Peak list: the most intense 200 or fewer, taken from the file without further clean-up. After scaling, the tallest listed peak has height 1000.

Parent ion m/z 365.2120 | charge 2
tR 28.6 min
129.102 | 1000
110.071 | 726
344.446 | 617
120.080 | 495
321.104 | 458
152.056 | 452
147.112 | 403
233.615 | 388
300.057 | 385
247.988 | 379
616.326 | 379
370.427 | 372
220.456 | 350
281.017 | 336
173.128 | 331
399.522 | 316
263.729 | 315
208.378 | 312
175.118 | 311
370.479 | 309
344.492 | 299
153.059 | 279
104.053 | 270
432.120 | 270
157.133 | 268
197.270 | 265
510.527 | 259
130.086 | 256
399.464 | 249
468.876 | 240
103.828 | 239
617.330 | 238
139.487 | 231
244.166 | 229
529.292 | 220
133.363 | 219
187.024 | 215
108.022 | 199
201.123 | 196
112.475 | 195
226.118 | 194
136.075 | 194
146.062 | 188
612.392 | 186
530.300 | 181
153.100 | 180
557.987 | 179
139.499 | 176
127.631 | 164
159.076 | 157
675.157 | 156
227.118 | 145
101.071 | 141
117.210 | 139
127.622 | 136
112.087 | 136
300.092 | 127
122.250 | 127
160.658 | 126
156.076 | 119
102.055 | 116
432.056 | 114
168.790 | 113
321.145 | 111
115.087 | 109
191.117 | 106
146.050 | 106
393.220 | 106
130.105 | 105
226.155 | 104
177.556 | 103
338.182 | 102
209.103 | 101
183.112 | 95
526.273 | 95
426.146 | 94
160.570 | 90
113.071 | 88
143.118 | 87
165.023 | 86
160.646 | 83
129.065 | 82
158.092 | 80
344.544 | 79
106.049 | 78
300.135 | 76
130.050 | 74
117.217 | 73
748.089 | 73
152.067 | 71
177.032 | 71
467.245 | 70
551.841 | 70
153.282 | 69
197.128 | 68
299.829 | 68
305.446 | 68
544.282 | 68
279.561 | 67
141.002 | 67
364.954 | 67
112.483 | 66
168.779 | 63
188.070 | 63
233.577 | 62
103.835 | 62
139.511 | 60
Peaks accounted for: y1 at 147.112, y2 at 244.166, y5 at 529.292, y6 at 616.326, b2 at 201.123, y1-H2O at 129.102, y1-NH3 at 130.086, y2-H2O at 226.155, b2-H2O at 183.112, a2 at 173.128, Imm-E at 102.055, y1-H2O M+1 at 130.105, y6 M+1 at 617.330
Best candidate: LSGVEPK (prob. 55%)
Measured neutral mass: 728.409 Da

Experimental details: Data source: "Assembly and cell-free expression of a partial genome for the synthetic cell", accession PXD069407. A multicistronic plasmid carrying several genes relevant to a synthetic cell, forming a partial minimal genome, was expressed in the recombinant PURE cell-free system. Sample details: material: cell-free expression reaction (PURE system); time: 16 h at 37 °C; extract: tryptic digest. Enzyme used for proteolysis: trypsin. Instrument for these spectra: Q Exactive.